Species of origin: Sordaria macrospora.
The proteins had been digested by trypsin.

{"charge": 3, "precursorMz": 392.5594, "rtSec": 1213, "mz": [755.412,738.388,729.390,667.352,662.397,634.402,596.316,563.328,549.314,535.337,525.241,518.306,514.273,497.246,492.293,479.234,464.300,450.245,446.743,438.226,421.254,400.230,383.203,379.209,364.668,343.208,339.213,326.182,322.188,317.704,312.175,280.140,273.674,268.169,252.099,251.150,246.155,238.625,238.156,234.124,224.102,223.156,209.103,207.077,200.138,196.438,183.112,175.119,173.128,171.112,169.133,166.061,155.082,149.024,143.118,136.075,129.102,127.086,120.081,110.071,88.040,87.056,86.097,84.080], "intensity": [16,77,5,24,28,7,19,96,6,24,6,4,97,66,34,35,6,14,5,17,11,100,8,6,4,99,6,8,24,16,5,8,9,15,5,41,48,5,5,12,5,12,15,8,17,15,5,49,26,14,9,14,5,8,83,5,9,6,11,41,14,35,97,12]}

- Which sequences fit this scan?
  GLLHAAVNGPAR
P(correct): 0.99

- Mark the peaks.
  86.097 imm(L/I), 87.056 imm(N), 110.071 imm(H), 127.086 internal GP-CO, 143.118 a2, 155.082 internal GP, 171.112 b2, 175.119 y1, 209.103 internal HA, 223.156 internal LH-CO, 246.155 y2, 251.150 internal LH, 280.140 internal HAA, 322.188 internal LHA, 326.182 y3-NH3, 343.208 y3, 379.209 internal HAAV, 383.203 y4-NH3, 400.230 y4, 421.254 b4, 438.226 y9-NH3++, 446.743 y9++, 464.300 a5, 492.293 b5, 497.246 y5-NH3, 514.273 y5, 535.337 a6, 563.328 b6, 596.316 y6-NH3, 634.402 a7, 662.397 b7, 667.352 y7-NH3, 738.388 y8-NH3, 755.412 y8

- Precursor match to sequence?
  The error is -0.6 ppm relative to the theoretical m/z of 392.5596.

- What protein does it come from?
  Ubiquitin carboxyl-terminal hydrolase (SMACR_00977, A0A8S8ZP99), residues 116 to 127.

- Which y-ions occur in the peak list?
  y1, y2, y3, y4, y5, y8 and y9.

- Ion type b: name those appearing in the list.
  b2, b4, b5, b6 and b7.